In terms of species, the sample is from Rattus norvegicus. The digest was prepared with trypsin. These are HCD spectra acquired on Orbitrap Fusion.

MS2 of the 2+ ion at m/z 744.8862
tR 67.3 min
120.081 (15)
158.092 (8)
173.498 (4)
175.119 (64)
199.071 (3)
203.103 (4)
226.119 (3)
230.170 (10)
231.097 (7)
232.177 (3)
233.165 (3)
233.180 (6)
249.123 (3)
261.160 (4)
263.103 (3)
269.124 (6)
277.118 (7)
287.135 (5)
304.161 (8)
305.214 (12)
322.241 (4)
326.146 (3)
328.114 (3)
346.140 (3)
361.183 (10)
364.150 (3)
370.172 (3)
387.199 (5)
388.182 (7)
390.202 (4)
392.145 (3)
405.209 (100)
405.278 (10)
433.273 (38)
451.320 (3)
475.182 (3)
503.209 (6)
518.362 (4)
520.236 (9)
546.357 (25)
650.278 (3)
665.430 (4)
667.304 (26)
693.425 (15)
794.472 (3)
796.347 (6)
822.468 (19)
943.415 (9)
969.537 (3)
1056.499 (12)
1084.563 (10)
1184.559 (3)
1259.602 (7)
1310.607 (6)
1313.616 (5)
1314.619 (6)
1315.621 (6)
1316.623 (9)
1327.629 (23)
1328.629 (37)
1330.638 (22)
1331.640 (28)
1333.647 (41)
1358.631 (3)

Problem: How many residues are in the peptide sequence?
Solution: Number of residues: 9.

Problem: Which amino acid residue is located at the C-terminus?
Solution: Arginine, written R.

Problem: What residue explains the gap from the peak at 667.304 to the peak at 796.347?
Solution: The spacing of 129.043 matches glutamate (E), whose residue mass is 129.043.

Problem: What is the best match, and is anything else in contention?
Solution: (tmtpro)-QLFEFDTER - 99%

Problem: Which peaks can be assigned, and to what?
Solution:
y1 175.119
y2 304.161
y3 405.209
y4 520.236
y5 667.304
y6 796.347
y7 943.415
y8 1056.499
b1 433.273
b2 546.357
b3 693.425
b4 822.468
b5 969.537
b6 1084.563
y1-NH3 158.092
y2-NH3 287.135
y3-H2O 387.199
y3-NH3 388.182
y4-NH3 503.209
y5-NH3 650.278
a1 405.278
a2 518.362
a3 665.430
a4 794.472
int. TE-CO 203.103
int. TE 231.097
int. LF-CO 233.165
int. FE-CO 249.123
int. LF 261.160
int. FD 263.103
int. FE 277.118
int. FDT-H2O 346.140
int. FDT 364.150
int. LFE 390.202
int. EFD 392.145
immonium F 120.081
whole tag 305.214

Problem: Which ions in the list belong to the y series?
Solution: y1, y2, y3, y4, y5, y6, y7 and y8.

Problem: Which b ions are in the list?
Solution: b1, b2, b3, b4, b5 and b6.

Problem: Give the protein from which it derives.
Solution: Cortactin-binding protein 2 (Cttnbp2, Q2IBD4), residues 229 to 237.

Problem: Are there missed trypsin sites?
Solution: No missed sites.